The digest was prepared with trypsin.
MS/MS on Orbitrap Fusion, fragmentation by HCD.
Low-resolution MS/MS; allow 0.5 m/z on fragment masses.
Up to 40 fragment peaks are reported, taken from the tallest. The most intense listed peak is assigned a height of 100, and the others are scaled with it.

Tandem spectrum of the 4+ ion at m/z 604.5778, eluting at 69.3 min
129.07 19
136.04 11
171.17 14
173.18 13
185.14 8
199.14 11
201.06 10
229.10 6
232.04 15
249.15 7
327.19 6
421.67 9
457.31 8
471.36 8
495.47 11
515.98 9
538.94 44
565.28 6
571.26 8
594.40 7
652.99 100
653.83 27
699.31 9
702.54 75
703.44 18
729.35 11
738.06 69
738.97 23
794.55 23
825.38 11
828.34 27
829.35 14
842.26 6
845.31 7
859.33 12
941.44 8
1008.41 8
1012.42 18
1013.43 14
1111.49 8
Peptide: unidentified
Measured neutral mass: 2414.282 Da